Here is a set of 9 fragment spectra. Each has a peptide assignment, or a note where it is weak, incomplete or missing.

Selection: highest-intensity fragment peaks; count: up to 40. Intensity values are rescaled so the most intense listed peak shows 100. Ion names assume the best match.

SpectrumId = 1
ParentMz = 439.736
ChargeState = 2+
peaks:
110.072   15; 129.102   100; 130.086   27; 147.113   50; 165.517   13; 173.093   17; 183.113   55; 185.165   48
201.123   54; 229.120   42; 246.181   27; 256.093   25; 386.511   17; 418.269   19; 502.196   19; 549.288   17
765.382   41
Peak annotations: 147.113: y1+ +K; 246.181: y2+ +V; 418.269: y4+ +TA; 765.382: y7+ +DTM; 229.120: b2+ +LD; 129.102: y1-H2O+; 130.086: y1-NH3+; 201.123: a2+; 173.093: int TA
Top candidate: LDTMTAVK 0.95
Backbone bonds with an ion: 5 of 7
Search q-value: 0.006
Taxon: Bacillus subtilis
Precursor neutral mass: 877.457 Da
Order not fixed by the main ion series: T3-M4, T5-A6

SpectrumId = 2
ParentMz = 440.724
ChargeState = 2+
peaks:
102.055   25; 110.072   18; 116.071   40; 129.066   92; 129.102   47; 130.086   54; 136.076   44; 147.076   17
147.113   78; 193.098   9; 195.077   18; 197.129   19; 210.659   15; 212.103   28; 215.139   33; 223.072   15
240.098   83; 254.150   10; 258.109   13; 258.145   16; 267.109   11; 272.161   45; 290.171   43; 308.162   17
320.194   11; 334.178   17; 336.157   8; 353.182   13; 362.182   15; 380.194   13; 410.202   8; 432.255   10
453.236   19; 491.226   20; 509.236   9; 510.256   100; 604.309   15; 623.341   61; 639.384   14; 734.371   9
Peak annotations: 147.113: y1+ +K; 510.256: y4+ +EAY; 623.341: y5+ +L; 258.109: b2+ +QE; 129.102: y1-H2O+; 130.086: y1-NH3+; 734.371: y6-H2O+; 240.098: b2-H2O+; 353.182: b3-H2O+; 102.055: immonium E; 136.076: immonium Y
Top candidate: QELEAYK 0.50
Precursor neutral mass: 879.433 Da

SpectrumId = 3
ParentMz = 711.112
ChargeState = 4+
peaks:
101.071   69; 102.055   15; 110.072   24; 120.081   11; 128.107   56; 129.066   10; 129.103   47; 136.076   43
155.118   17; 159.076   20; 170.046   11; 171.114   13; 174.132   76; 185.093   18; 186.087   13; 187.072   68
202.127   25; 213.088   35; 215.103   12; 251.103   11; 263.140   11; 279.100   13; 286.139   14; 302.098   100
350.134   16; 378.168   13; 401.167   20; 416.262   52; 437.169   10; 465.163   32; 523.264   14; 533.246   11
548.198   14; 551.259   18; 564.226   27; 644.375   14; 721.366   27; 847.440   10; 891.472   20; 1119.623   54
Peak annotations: 416.262: y4+; 644.375: y6+ +ID; 1119.623: y10+; 847.440: y15++; 551.259: b6+; 721.366: b8+ +IG; 891.472: b10+ +LG; 533.246: b6-H2O+; 523.264: a6+; 186.087: int GAG; 101.071: immonium Q; 102.055: immonium E; 110.072: immonium H; 120.081: immonium F
Top candidate: AAGHDVIGLGAGEPDFNTPQHIIDAAVR 0.90
Backbone bonds with an ion: 7 of 27
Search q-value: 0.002
Taxon: Bacillus subtilis
Precursor neutral mass: 2840.419 Da
Order not fixed by the main ion series: A1-V6, I7-G8, L9-G10, A11-E13, P14-T18, P19-I22, I23-D24, A25-R28

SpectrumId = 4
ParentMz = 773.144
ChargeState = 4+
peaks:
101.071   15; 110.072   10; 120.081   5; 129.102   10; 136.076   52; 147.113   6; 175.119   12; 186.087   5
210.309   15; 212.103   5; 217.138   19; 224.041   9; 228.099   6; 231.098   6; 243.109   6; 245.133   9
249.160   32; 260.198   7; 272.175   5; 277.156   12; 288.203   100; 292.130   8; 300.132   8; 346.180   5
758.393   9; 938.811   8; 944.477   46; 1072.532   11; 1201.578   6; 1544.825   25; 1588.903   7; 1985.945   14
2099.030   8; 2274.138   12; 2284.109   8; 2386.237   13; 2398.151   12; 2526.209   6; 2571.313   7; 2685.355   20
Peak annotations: 175.119: y1+ +R; 288.203: y2+ +L; 758.393: y20+++; 2386.237: y21+ +I; 2571.313: y23+ +GQ; 2685.355: y24+ +N; 277.156: b2+ +LY; 249.160: a2+; 186.087: int GQ; 243.109: int QN; 292.130: int YQ; 300.132: int QNG; 101.071: immonium Q; 120.081: immonium F; 136.076: immonium Y
Top candidate: LYQNGQIGEEFAVVGVGRRPWSNEDLR 0.90
Backbone bonds with an ion: 7 of 26
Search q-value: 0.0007
Taxon: Bacillus subtilis
Precursor neutral mass: 3088.547 Da
Order not fixed by the main ion series: L1-Y2, G5-Q6, G8-D25

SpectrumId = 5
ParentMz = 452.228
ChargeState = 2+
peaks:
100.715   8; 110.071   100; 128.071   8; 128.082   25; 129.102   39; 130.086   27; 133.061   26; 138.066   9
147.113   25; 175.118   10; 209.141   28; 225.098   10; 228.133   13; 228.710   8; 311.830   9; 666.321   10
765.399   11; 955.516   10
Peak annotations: nothing assigned
Top candidate: unidentified
Precursor neutral mass: 902.441 Da

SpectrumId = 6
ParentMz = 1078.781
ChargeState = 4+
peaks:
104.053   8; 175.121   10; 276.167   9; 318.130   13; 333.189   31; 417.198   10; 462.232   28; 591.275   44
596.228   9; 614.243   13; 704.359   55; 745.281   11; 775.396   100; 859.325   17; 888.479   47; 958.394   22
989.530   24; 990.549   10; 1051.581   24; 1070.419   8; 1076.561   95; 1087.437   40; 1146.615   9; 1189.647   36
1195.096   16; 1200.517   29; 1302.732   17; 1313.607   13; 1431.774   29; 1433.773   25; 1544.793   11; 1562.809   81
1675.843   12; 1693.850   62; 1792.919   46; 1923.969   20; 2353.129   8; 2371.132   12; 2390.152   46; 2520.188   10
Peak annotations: 175.121: y1+ +R; 276.167: y2+ +T; 333.189: y3+ +G; 462.232: y4+ +E; 591.275: y5+ +E; 704.359: y6+ +I; 775.396: y7+ +A; 888.479: y8+ +I; 989.530: y9+ +T; 1076.561: y10+ +S; 1189.647: y11+ +I; 1302.732: y12+ +L; 1431.774: y13+ +E; 2520.188: y23+; 318.130: b3+ +TTD; 417.198: b4+ +V; 1051.581: b10+; 1433.773: b14+; 1562.809: b15+ +E; 1693.850: b16+ +M; 1792.919: b17+ +V; 1923.969: b18+ +M; 2371.132: y22-H2O+; 1544.793: b15-H2O+; 1675.843: b16-H2O+; 2390.152: b23-H2O+; 614.243: int PGDNTE; 104.053: immonium M
Top candidate: TTDVTGIIHLPEGVEMVMPGDNTEMNVELISTIAIEEGTR 0.99
Backbone bonds with an ion: 21 of 39
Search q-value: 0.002
Taxon: Bacillus subtilis
Precursor neutral mass: 4311.095 Da
Order not fixed by the main ion series: T1-D3, T5-L10, P11-V14, P19-V27

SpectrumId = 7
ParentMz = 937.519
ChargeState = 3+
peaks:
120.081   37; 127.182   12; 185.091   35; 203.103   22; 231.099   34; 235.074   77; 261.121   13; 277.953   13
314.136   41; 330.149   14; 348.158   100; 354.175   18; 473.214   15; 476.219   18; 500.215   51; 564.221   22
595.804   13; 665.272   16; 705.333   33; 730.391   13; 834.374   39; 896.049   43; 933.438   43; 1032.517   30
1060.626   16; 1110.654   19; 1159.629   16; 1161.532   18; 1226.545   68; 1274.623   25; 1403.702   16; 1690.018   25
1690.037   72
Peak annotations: 1690.037: y15+; 896.049: y16++ +T; 1110.654: y20++; 235.074: b2+ +M[+15.9949]S; 348.158: b3+ +I; 476.219: b4+ +Q; 330.149: b3-H2O+; 354.175: int PQQ
Top candidate: M[+15.9949]SIQDTNTITPQQLINIRPVIASIK 0.90
Backbone bonds with an ion: 6 of 24
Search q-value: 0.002
Taxon: Bacillus subtilis
Precursor neutral mass: 2809.535 Da
Order not fixed by the main ion series: M1-S2, T6-I9, P11-K25

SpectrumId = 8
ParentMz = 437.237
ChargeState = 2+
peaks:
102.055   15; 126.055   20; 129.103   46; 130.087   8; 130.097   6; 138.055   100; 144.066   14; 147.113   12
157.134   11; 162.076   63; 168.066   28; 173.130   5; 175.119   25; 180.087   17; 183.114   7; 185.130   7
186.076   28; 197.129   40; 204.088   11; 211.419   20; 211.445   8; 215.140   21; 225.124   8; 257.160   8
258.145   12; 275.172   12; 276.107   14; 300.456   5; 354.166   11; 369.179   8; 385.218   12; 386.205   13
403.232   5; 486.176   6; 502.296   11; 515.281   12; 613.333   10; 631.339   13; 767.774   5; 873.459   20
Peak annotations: 147.113: y1+ +K; 275.172: y2+ +Q; 403.232: y3+ +Q; 502.296: y4+ +V; 631.339: y5+ +E; 129.103: y1-H2O+; 130.087: y1-NH3+; 257.160: y2-H2O+; 258.145: y2-NH3+; 385.218: y3-H2O+; 386.205: y3-NH3+; 613.333: y5-H2O+; 225.124: b2-H2O+; 354.166: b3-H2O+; 102.055: a1+; 215.140: a2+
Top candidate: ELEVQQK 0.95
Backbone bonds with an ion: 5 of 6
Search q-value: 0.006
Taxon: Bacillus subtilis
Precursor neutral mass: 872.459 Da
Order not fixed by the main ion series: E1-L2

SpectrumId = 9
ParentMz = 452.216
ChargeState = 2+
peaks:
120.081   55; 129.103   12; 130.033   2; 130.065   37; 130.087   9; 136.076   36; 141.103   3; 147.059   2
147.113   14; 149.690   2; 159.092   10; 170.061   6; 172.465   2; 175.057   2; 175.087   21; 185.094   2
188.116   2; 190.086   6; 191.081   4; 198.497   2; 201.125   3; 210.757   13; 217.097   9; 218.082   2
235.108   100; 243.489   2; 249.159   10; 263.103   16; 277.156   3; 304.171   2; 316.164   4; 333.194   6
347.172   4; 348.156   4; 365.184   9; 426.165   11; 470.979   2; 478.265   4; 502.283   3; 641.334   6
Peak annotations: 147.113: y1+ +K; 365.184: y3+ +MS; 478.265: y4+ +L; 641.334: y5+ +Y; 263.103: b2+ +FD; 426.165: b3+ +Y; 129.103: y1-H2O+; 130.087: y1-NH3+; 347.172: y3-H2O+; 348.156: y3-NH3+; 235.108: a2+; 249.159: int YL-CO; 277.156: int YL; 120.081: immonium F; 136.076: immonium Y
Top candidate: FDYLMSK 0.55
Precursor neutral mass: 902.417 Da

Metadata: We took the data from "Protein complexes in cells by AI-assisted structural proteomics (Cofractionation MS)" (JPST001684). Organism: Bacillus subtilis subsp. subtilis str. 168. The enzyme used for digestion was trypsin. Tandem mass spectra were obtained on Q Exactive.